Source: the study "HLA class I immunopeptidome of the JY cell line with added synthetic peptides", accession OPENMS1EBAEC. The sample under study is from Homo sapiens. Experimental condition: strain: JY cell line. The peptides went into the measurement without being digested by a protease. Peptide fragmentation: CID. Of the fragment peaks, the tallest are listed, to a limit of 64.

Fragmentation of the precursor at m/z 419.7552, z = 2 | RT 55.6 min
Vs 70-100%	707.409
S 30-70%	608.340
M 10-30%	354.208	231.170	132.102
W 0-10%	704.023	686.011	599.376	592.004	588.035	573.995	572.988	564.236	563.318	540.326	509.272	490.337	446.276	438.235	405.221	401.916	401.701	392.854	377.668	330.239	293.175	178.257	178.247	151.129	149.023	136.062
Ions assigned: y1 +L 132.10; y2 +V 231.17; y3 +V 330.24; y6 +PTA 599.38; b5 438.24; b6 +A 509.27; b7 +V 608.34; b8 +V 707.41
Interpretation: APAPTAVVL
Confidence: secure, 99%
Other candidates: none close
Modifications: none
Molecular formula: C39H67N9O11
Calculated monoisotopic mass: 837.4960 Da
Mass error: -0.2 ppm
From protein: POU domain class 2-associating factor 1 (POU2AF1, Q16633)
Protein positions: 44-52
Species: Homo sapiens
Observed mass: 837.496 Da
Residues whose order the peaks leave open: A1-A3, P4-T5